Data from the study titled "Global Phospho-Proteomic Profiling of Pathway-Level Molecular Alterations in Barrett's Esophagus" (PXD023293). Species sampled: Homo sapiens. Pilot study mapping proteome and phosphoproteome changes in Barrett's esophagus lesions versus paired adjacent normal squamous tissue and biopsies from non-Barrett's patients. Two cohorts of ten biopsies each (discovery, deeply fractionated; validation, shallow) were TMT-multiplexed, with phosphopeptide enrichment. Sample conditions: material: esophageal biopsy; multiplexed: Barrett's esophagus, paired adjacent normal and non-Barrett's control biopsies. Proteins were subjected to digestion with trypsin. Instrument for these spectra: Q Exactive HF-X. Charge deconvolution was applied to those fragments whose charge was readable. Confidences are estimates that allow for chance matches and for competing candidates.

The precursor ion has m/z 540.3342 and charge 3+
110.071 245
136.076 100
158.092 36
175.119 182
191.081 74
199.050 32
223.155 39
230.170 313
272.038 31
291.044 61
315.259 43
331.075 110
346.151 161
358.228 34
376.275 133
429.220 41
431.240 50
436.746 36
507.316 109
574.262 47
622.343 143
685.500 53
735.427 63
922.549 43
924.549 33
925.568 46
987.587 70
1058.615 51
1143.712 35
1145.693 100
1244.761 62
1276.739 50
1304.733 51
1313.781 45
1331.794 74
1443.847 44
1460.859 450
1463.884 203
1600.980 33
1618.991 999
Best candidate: (+229.16)-ITK(+229.16)EAGSVSLR
P(correct): 90%
Modified residues: a TMT 6/10/11-plex tag on the N-terminus and a TMT 6/10/11-plex tag on K3
Chemical formula: C65[13C]8H129N17[15N]2O21
Theoretical neutral mass: 1617.9820 Da
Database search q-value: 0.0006
Protein match: Spectrin alpha chain, non-erythrocytic 1 (SPTAN1, Q13813)
Location: 1055-1065
Neutral mass: 1617.981 Da
Ions assigned: 158.09 [y1-NH3], 175.12 [y1], 230.17 [intact tag], 315.26 [a1], 1145.69 [b7], 1244.76 [b8], 1276.74 [y10], 1313.78 [b9-H2O], 1331.79 [b9], 1618.99 [parent]